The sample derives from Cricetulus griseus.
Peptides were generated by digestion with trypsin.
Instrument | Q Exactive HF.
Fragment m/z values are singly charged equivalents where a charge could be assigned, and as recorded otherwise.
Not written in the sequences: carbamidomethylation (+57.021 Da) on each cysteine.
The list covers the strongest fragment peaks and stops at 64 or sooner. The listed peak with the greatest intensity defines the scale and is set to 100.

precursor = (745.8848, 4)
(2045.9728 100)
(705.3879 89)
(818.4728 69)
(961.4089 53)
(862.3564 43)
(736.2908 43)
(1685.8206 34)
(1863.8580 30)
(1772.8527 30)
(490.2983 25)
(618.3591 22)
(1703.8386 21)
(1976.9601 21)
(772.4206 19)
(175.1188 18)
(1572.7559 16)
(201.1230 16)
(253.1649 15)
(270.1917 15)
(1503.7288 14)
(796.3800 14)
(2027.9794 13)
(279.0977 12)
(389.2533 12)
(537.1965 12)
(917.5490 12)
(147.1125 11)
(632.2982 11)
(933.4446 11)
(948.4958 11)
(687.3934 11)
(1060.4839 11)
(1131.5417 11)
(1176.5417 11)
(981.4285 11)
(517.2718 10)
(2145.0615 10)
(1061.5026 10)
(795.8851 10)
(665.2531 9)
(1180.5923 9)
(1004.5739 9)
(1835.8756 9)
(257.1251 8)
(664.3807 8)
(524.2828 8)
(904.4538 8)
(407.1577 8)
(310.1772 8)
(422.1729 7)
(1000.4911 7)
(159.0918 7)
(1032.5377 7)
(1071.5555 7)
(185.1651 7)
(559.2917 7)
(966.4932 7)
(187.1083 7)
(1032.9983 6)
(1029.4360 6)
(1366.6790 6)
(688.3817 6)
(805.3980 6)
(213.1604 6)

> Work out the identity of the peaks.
{"175.1188": "y1", "185.1651": "internal VL-28", "187.1083": "internal SV", "201.1230": "internal SL", "213.1604": "internal VL", "253.1649": "b2-17", "270.1917": "b2", "389.2533": "y3", "490.2983": "y4", "524.2828": "b11-18^2", "618.3591": "y5", "664.3807": "b6", "705.3879": "y6", "795.8851": "b16^2", "796.3800": "b16^2 isotope", "818.4728": "y7", "904.4538": "y26^3", "917.5490": "y8", "948.4958": "b10-18", "966.4932": "b10", "1004.5739": "y9", "1180.5923": "b12", "1366.6790": "b14", "1503.7288": "b15", "1572.7559": "b16-18", "1685.8206": "b17-18", "1703.8386": "b17", "1835.8756": "a18", "1863.8580": "b18", "1976.9601": "b19", "2045.9728": "b20-18", "2145.0615": "b21-18"}

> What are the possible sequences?
IRPPAEGTGSVDGEHSLCLSVLSQTTLR
Certainty: 0.99
Close rivals: none

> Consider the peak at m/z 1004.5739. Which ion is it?
The m/z 1004.5739 peak is y9, meaning the last 9 residues (SVLSQTTLR), charge 1+.